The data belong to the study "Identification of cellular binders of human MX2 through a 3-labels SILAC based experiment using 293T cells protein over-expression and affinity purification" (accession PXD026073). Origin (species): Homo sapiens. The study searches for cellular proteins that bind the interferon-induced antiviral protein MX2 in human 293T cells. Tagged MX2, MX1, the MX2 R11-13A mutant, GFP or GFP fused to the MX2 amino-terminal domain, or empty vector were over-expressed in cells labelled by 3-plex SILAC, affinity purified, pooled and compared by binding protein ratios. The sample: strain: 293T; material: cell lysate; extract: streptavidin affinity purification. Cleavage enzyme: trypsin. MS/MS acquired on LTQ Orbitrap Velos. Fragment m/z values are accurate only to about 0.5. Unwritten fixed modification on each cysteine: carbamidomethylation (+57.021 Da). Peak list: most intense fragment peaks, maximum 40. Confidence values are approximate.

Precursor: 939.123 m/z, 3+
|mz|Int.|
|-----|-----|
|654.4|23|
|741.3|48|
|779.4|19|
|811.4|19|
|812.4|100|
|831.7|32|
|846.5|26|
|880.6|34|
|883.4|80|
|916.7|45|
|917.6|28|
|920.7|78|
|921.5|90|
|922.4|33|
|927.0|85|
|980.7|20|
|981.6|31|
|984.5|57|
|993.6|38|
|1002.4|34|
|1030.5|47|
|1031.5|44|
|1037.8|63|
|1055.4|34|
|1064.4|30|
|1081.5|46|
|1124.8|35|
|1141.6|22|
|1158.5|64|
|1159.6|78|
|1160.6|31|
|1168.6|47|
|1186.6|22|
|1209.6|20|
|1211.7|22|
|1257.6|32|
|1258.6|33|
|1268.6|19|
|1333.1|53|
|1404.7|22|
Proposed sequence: EK(+4.03)LCYVALDFEQEMATAASSSSLEK(+4.03) (99%)
Modifications: a SILAC label on K2 and a SILAC label on K25; Elemental formula: C120H183[2H]8N29O44S2; Backbone bonds with an ion: 11 of 24; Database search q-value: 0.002
Fragment assignments: 654.4 y6, 741.3 y7, 779.4 b6-H2O, 812.4 y8, 883.4 y9, 916.7 b15++, 981.6 b8, 984.5 y10, 1002.4 b17++, 1037.8 b18++, 1055.4 y11, 1081.5 b19++, 1124.8 b20++, 1168.6 b21++, 1186.6 y12, 1268.6 b23++ or y23-H2O++, 1333.1 b24++